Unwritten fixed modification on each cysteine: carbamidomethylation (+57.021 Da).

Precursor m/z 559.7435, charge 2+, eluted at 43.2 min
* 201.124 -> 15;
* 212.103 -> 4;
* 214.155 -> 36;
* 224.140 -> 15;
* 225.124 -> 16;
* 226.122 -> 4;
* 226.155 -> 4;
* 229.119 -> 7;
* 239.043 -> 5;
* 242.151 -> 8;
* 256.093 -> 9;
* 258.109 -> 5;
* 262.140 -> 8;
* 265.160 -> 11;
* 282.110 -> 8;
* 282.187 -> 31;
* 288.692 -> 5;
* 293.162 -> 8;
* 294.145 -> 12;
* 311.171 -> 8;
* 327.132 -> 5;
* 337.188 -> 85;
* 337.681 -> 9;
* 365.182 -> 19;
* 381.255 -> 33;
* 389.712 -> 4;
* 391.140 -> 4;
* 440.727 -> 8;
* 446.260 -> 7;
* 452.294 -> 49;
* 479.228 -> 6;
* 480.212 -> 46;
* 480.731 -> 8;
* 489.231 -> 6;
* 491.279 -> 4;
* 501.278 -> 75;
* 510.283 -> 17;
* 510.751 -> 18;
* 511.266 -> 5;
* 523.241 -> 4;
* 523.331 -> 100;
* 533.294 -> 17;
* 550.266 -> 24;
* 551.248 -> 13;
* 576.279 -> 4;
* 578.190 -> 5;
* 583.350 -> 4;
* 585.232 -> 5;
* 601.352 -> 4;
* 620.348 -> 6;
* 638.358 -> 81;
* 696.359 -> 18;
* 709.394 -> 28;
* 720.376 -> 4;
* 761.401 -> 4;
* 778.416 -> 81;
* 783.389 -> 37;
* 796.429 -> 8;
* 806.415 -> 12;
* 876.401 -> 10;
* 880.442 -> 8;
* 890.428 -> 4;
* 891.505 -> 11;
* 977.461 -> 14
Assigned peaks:
- y2, 262.140
- y4, 446.260
- y5, 533.294
- y6, 696.359
- y7, 783.389
- y8, 880.442
- y8²⁺, 440.727
- b2, 239.043
- precursor-H3PO4²⁺, 510.751
Top candidate: AS(+79.97)PSYSALDK
Confidence in the match: probable, 90%
Close rivals: none
Modified residues: phosphorylation on S2 | Matched intensity: 11% | Cleavages seen: 6 of 9 | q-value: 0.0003 | Protein match: Homeobox protein Hox-C10 (HOXC10, Q9NYD6) | Position in protein: 151-160 | Taxon: Homo sapiens | Precursor neutral mass: 1117.472 Da | Order not shown by the fragments: A1-S2, A7-L8, D9-K10

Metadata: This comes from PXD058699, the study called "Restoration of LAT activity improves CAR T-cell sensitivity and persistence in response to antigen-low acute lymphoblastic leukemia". The origin of the sample is Homo sapiens. Sample details: strain: Jurkat (CD22BBz CAR clone) co-incubated with NALM6; material: cells; time: 15 min co-incubation; extract: phosphopeptides (TiO2 and Fe-NTA enrichment); fraction: high pH fraction 11. Digestion was done with trypsin. Instrument used: Q Exactive HF-X. Fragmentation used: HCD.